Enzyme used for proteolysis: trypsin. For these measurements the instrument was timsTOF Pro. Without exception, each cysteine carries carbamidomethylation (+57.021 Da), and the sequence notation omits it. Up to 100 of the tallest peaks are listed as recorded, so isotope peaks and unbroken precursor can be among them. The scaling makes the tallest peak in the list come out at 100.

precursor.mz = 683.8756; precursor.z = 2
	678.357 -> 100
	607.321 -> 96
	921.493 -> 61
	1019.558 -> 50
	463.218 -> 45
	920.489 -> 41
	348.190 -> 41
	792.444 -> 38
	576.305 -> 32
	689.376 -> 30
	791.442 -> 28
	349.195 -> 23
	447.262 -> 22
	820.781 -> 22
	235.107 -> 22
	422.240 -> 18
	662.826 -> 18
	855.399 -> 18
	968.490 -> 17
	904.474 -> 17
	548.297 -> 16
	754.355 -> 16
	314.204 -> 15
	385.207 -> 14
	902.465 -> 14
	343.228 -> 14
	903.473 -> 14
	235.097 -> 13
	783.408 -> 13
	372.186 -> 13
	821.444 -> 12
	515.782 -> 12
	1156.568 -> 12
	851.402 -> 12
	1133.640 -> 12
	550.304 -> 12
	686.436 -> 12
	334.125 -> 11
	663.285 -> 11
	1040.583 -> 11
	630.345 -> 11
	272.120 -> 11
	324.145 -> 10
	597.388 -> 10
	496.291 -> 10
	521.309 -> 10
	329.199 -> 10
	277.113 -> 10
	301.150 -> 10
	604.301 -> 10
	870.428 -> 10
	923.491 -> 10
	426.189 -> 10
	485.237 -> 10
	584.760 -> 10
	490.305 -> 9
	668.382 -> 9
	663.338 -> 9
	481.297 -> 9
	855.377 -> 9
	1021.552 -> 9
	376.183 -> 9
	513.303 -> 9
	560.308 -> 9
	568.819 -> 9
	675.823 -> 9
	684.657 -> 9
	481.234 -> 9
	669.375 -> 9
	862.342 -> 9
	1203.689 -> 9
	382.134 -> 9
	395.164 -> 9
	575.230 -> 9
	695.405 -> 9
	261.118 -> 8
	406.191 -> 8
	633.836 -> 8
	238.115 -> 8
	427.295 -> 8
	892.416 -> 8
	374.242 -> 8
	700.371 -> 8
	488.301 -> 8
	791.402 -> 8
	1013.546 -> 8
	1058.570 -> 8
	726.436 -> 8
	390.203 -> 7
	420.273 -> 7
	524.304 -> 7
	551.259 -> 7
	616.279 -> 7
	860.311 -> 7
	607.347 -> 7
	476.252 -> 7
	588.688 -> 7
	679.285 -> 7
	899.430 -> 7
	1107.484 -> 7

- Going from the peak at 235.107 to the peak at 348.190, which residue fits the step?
  For a gap of 113.083, the match is leucine or isoleucine (L/I), with residue mass 113.084.

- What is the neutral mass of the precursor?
  Mass (neutral) 1365.737 Da, computed as (m/z − 1.00728) × 2.

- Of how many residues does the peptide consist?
  Residue count: 12.

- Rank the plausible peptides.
  YAIVEIAGQQFK
Estimated confidence: 0.99
Runners-up: none found

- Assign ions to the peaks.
  422.240 (y3), 550.304 (y4), 607.321 (y5), 678.357 (y6), 791.442 (y7), 920.489 (y8), 1019.558 (y9), 1203.689 (y11), 235.107 (b2), 348.190 (b3), 447.262 (b4), 576.305 (b5), 689.376 (b6), 902.465 (y8-H2O), 903.473 (y8-H2O 13C)

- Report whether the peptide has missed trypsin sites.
  The peptide contains none.

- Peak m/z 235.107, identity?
  At m/z 235.107: b2, corresponding to the first 2 residues (YA), charge 1+.

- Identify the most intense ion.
  The ion at m/z 678.357 is y6, corresponding to the last 6 residues (AGQQFK), charge 1+.

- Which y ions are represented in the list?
  y3, y4, y5, y6, y7, y8, y9 and y11.